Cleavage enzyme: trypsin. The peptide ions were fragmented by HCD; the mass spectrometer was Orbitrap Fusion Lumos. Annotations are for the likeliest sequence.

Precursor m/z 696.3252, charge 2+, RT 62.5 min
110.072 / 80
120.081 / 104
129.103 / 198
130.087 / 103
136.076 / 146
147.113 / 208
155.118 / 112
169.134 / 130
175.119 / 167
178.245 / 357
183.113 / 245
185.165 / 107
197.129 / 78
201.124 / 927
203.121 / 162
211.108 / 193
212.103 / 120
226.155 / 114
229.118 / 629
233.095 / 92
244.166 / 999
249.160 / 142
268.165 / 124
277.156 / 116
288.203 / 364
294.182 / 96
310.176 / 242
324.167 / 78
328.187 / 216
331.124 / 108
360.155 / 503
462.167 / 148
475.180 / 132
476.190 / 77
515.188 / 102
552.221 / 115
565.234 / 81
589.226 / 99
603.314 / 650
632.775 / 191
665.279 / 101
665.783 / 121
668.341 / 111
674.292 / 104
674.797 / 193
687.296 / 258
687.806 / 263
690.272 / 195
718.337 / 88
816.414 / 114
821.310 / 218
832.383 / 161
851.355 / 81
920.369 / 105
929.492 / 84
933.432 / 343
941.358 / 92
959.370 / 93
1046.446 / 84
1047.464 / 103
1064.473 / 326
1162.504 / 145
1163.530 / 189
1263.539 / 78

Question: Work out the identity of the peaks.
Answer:
y1+ +K	147.113
y2+ +P	244.166
y5+ +PFD	603.314
y6+ +D	718.337
y7+ +N	832.383
y8+ +T	933.432
y9+ +M	1064.473
b2+ +EV	229.118
b3+ +V	328.187
y1-H2O+	129.103
y1-NH3+	130.087
y2-H2O+	226.155
b2-H2O+	211.108
b3-H2O+	310.176
a2+	201.124
int(MT)	233.095
int(TND)	331.124
int(DPF)	360.155
int(MTND)	462.167
int(DPFD)	475.180
imm. F	120.081

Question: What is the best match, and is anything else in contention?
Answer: EVVMTNDPFDPK 0.90